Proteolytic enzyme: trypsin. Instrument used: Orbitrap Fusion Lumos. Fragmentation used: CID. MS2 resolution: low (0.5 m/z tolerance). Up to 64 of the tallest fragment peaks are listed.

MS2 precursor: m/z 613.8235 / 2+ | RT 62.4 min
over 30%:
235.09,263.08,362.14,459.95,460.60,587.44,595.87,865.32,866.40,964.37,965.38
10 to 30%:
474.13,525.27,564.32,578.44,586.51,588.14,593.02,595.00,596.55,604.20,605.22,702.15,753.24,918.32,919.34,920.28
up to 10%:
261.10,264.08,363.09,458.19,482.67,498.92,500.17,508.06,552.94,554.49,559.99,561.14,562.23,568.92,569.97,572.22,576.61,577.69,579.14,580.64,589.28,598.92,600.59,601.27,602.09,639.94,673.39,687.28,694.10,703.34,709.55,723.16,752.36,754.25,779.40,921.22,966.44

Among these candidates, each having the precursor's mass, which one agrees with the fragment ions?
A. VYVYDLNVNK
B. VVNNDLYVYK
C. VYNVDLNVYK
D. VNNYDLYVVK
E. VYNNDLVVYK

A (VYVYDLNVNK). The b and y ion matches total 14 for A, 3 for B, 4 for C, 2 for D and 5 for E.

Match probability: 99%
Fragment matches: y2 261.10, y4 474.13, y5 587.44, y6 702.15, y7 865.32, y8 964.37, y8++ 482.67, y9++ 564.32, b2 263.08, b3 362.14, b4 525.27, b6 753.24, a2 235.09, b3 isotope 363.09, y6 isotope 703.34, b6 isotope 754.25, y7 isotope 866.40, y8 isotope 965.38